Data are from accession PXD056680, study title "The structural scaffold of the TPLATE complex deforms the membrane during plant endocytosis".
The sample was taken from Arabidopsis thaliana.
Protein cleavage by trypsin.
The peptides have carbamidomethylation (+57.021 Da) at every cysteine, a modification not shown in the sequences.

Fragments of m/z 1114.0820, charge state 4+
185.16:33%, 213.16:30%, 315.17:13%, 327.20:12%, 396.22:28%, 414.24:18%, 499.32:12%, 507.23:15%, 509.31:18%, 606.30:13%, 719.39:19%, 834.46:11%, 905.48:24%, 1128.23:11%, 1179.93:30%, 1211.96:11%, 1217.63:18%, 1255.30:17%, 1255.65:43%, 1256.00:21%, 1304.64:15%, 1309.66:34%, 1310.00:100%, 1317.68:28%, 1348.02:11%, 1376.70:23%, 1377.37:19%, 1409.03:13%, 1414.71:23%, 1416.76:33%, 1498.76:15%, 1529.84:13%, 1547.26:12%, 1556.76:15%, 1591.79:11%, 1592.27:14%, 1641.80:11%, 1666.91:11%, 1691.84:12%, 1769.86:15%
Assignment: LVNSIYILGVTVADHDNSINVFECIHIVNQAVSVIVTACR (confidence 0.90)
PTMs: only the fixed ones
Chemical formula: C196H318N54O60S2
Cleavages seen: 15 of 39
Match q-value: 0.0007
Organism: Arabidopsis thaliana
Order taken from the database: L1-V2, G9-I25, N29-V32, S33-V34, T37-R40
Marked peaks: 507.23 (y4), 606.30 (y5 +V), 719.39 (y6 +I), 905.48 (y8 +SV), 1317.68 (y12), 1416.76 (y13 +V), 1529.84 (y14 +I), 1666.91 (y15 +H), 1179.93 (y32+++), 1217.63 (y33+++ +L), 1255.30 (y34+++ +I), 1309.66 (y35+++ +Y), 213.16 (b2 +LV), 327.20 (b3 +N), 414.24 (b4 +S), 1547.26 (y27-NH3++), 396.22 (b4-H2O), 509.31 (b5-H2O), 185.16 (a2), 315.17 (internal NSI), 1310.00 (y35+++ iso1)